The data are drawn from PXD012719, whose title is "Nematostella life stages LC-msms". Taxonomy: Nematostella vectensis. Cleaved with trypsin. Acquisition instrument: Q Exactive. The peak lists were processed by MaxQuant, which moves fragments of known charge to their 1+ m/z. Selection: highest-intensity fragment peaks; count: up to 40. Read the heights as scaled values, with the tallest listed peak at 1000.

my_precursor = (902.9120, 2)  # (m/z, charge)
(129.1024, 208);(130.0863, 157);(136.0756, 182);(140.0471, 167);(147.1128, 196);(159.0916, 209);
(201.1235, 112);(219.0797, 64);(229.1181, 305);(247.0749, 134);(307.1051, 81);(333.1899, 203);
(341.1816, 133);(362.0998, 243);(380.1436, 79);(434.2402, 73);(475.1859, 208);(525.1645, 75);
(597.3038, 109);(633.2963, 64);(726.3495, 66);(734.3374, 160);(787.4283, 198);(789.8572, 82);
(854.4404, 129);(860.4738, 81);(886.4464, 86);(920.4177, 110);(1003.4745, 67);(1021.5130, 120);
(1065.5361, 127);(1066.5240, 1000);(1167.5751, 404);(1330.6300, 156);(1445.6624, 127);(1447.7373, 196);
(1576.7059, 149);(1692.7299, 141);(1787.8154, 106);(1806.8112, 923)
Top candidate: IDMDYTPDKQ(+0.98)YTWK
Est. probability: 99%
Competing matches: nothing close
Calculated monoisotopic mass: 1803.8026 Da
Mass error: +3.8 ppm
Matched intensity: 66%
Bond coverage: 11 of 13
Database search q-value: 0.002
Protein's organism: Nematostella vectensis
Observed mass: 1803.809 Da
Order taken from the database: I1-D2, P7-D8
Peak assignments: y1+ at 147.1128, y2+ at 333.1899, y3+ at 434.2402, y4+ at 597.3038, y5+ at 726.3495, y6+ at 854.4404, y8+ at 1066.5240, y9+ at 1167.5751, y10+ at 1330.6300, y11+ at 1445.6624, y12+ at 1576.7059, b2+ at 229.1181, b4+ at 475.1859, y1-H2O+ at 129.1024, y1-NH3+ at 130.0863, a2+ at 201.1235, DM-CO internal at 219.0797, DM internal at 247.0749, PDK internal at 341.1816, DMD internal at 362.0998, DYT internal at 380.1436, DMDY internal at 525.1645, PDKQ(+0.98)YT internal at 734.3374, imm(Y) at 136.0756, imm(W) at 159.0916